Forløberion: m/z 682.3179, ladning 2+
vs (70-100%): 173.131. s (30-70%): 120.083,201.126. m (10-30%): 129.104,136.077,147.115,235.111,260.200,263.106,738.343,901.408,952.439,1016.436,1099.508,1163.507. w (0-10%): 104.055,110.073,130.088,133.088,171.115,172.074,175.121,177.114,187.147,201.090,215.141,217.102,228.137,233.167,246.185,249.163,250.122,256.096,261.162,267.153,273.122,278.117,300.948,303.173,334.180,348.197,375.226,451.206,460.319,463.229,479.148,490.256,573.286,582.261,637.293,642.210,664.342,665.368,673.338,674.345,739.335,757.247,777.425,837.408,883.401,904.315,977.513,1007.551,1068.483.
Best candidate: SLFDYTM(+15.99)DDIK [very high, 99%]
PTMs: oxidation on M7
Elemental formula: C60H90N12O22S
Theoretical neutral mass: 1362.6013 Da
Intensity explained: 83%
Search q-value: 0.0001
Observed mass: 1362.621 Da
Identified fragments: 104.055 immonium M, 120.083 immonium F, 129.104 y1-H2O, 130.088 y1-NH3, 136.077 immonium Y, 147.115 y1, 173.131 a2, 201.126 b2, 233.167 int. LF-CO, 235.111 int. FD-CO, 260.200 y2, 261.162 int. LF, 263.106 int. FD, 348.197 b3, 375.226 y3, 451.206 y7(2+), 463.229 b4, 479.148 int. TM(+15.99)DD, 490.256 y4, 582.261 y9(2+), 637.293 y5, 674.345 y6-CH4SO, 738.343 y6, 837.408 y7-CH4SO, 883.401 y7-H2O, 901.408 y7, 952.439 y8-CH4SO, 1016.436 y8, 1099.508 y9-CH4SO, 1163.507 y9

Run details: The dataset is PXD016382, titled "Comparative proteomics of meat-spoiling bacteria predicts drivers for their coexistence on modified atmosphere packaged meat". Sample details: material: bacterial cells; medium: meat simulation medium; time: exponential growth phase. Proteins were proteolysed with trypsin. Instrument used: Q Exactive HF-X. Fragmentation used: HCD.